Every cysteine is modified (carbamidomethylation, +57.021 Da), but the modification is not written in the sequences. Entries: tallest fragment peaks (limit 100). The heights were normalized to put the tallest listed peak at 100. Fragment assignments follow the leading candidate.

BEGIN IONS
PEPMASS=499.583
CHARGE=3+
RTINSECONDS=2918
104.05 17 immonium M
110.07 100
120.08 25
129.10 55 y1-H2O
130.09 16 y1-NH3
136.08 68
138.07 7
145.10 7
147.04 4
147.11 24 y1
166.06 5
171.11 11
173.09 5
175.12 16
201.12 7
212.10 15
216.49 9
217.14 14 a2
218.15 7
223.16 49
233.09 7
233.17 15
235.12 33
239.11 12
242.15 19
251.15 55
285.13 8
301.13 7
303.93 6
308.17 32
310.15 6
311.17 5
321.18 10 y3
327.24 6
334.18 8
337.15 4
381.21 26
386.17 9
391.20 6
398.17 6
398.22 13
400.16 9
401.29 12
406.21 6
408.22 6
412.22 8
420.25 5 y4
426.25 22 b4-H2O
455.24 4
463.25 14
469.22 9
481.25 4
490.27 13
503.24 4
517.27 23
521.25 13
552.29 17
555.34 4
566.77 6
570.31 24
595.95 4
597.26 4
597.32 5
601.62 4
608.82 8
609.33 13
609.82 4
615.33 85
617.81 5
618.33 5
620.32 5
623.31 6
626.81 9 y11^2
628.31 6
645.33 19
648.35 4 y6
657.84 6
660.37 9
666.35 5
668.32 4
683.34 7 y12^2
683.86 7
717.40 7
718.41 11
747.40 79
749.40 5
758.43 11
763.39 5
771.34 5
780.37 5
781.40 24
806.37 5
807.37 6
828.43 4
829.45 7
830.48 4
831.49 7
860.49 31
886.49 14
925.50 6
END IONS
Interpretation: MLKAEM(ox)EDLVSSK
Est. probability: 90%
Modified residues: oxidation on M6; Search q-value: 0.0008; From protein: Myosin-11 (Myh11, O08638); Organism: Mus musculus; Neutral mass: 1495.727 Da
Further peaks fit a co-eluting peptide: LFHTAPNVPHYAK, charge 3, m/z 498.93; its peaks: y2 218.15, y3 381.21, b3 398.22, b5 570.31, y5 615.33, b7 781.40, y7 828.43

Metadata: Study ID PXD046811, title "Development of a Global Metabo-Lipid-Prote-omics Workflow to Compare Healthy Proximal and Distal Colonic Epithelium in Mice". The sample was obtained from Mus musculus. The sample: genotype: wild type; health: healthy. Proteins were proteolysed with trypsin. Fragment spectra were generated by HCD and measured on Q Exactive HF-X.